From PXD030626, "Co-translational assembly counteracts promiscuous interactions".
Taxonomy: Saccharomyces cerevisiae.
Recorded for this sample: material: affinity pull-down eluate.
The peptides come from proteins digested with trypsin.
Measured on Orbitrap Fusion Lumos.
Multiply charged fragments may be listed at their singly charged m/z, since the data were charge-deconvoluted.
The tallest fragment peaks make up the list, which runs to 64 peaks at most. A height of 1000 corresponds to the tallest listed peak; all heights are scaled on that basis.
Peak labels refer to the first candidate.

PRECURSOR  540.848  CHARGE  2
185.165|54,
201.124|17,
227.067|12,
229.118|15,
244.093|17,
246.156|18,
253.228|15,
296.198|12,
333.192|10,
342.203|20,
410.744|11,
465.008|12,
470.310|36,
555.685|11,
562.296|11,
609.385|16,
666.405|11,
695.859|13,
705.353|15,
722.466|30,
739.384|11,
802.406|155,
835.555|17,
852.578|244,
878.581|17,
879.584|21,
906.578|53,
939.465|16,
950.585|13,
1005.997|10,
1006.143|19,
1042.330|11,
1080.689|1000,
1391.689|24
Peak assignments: 470.310 y4; 852.578 y7; 229.118 b2; 342.203 b3; 906.578 b8; 609.385 y5-NH3; 722.466 y6-NH3; 835.555 y7-NH3; 950.585 y8-NH3; 201.124 a2; 878.581 a8; 1080.689 precursor; 296.198 internal-PVV
Top candidate: LDLLRPVVR
Certainty: 98%
PTMs: none
Chemical formula: C49H89N15O12
Monoisotopic mass: 1079.6815 Da
Backbone bonds with an ion: 4 of 8
Measured neutral mass: 1079.681 Da
Peptide ends: one end was not made by the enzyme
Residues whose order the peaks leave open: L1-D2, L4-R5, P6-V8